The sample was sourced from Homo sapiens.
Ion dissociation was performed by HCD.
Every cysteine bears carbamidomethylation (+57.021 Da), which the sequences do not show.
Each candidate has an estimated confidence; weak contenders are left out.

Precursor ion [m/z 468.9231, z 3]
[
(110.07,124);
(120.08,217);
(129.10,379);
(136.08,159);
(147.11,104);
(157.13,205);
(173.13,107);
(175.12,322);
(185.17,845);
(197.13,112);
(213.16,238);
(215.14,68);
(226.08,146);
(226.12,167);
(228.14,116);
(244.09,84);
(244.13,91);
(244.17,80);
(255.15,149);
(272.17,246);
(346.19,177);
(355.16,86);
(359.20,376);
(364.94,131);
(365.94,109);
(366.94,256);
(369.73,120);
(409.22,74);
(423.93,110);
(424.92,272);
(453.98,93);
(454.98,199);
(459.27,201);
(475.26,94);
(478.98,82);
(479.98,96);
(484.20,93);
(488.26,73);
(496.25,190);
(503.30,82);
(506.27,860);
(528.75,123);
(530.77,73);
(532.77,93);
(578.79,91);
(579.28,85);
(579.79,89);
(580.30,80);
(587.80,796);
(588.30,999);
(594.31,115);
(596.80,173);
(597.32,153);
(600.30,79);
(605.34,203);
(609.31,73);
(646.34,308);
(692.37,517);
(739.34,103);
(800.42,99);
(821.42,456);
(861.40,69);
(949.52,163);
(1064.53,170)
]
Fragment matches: 175.12 is y1 +R | 272.17 is y2 +P | 359.20 is y3 +S | 506.27 is y4 +F | 605.34 is y5 +V | 692.37 is y6 +S | 821.42 is y7 +E | 949.52 is y8 +K | 475.26 is y8²⁺ | 1064.53 is y9 +D | 532.77 is y9²⁺ | 596.80 is y10²⁺ +Q | 646.34 is y11²⁺ +V | 213.16 is b2 +IV | 800.42 is b7 | 255.15 is y2-NH3 | 488.26 is y4-H2O | 587.80 is y10-H2O²⁺ | 588.30 is y10-NH3²⁺ | 185.17 is a2 | 228.14 is int(VQ) | 244.09 is int(QD) | 244.13 is int(DK) | 120.08 is imm F
Assignment: IVQDKESVFSPR
Confidence: very strong, 99%
Chemical formula: C62H101N17O20
Precursor mass error: +4.7 ppm
Intensity explained: 60%
Measured neutral mass: 1403.747 Da
Order not fixed by the main ion series: none